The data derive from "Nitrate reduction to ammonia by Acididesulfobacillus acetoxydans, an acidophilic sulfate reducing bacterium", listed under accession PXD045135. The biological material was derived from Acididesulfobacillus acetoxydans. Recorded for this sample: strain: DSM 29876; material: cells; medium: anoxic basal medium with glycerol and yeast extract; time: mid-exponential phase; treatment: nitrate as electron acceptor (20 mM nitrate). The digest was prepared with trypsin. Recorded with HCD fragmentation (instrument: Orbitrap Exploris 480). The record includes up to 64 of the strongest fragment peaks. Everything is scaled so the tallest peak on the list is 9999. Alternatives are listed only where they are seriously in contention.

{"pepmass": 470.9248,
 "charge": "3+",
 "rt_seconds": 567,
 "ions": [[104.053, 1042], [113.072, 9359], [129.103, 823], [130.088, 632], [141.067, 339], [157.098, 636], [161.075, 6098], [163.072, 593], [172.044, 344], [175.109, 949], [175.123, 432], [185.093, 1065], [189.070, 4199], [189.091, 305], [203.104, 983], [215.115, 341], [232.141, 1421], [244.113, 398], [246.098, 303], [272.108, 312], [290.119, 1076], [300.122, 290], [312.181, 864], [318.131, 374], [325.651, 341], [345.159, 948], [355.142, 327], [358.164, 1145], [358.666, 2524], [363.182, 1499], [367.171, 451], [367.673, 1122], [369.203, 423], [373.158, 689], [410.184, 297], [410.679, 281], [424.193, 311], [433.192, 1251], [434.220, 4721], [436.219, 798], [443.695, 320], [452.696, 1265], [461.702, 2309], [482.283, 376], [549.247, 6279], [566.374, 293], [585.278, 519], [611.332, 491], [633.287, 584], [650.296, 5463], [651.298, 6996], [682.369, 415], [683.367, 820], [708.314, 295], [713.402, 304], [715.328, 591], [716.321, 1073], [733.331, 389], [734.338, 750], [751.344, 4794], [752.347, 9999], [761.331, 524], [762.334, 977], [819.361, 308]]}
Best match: AGIKPVM[+15.9949]ITGDHR, 90%
PTMs: oxidation on M7; Monoisotopic mass: 1409.7449 Da; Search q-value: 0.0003; Protein match: P-type Ca(2+) transporter (DEACI_0138, A0A8S0W547); Observed mass: 1409.753 Da; Order taken from the database: A1-V6, T9-D11, H12-R13
Peak labels: 104.05: imm(M); 312.18: y(2); 410.18: y(3)-17; 566.37: b(6); 585.28: y(5); 713.40: b(7)
Further peaks fit a co-eluting peptide: GMTTDAMGR/2 at m/z 470.21, with 189.07: b(2); 232.14: y(2); 290.12: b(3); 363.18: y(3); 434.22: y(4); 549.25: y(5); 650.30: y(6); 751.34: y(7)